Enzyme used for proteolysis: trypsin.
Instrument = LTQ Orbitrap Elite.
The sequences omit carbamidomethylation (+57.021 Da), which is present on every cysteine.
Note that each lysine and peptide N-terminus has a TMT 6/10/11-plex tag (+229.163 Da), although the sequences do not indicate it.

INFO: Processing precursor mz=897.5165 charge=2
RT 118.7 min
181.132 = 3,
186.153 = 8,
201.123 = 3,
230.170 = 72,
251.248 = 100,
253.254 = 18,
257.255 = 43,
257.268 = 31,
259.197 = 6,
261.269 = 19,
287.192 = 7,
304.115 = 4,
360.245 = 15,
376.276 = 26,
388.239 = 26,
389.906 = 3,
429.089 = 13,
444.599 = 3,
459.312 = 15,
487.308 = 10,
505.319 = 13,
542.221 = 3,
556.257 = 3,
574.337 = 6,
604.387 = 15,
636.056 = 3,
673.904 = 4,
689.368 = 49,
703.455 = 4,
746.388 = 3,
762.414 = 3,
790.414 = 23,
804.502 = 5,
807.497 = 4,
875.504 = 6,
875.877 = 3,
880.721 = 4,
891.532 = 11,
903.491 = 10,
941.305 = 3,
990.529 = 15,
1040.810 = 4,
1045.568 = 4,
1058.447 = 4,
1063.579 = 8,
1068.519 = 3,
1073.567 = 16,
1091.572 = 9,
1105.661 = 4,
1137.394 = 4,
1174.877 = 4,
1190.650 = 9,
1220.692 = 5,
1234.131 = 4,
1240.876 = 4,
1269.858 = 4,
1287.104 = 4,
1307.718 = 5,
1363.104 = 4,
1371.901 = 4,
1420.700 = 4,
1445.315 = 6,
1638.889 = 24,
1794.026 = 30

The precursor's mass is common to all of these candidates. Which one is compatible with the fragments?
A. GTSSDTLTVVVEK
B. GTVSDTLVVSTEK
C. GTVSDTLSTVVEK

C: GTVSDTLSTVVEK.

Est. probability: 0.99
Peaks accounted for:
* 230.17 = tag ion
* 259.20 = a1+
* 287.19 = b1+
* 304.12 = internal SDT
* 360.25 = a2+
* 376.28 = y1+
* 388.24 = b2+
* 459.31 = a3+
* 487.31 = b3+
* 505.32 = y2+
* 574.34 = b4+
* 604.39 = y3+
* 689.37 = b5+
* 703.46 = y4+
* 762.41 = a6+
* 790.41 = b6+
* 804.50 = y5+
* 875.50 = a7+
* 891.53 = y6+
* 903.49 = b7+
* 990.53 = b8+
* 1063.58 = a9+
* 1073.57 = b9-H2O+
* 1091.57 = b9+
* 1105.66 = y8+
* 1190.65 = b10+
* 1220.69 = y9+
* 1307.72 = y10+
* 1794.03 = precursor+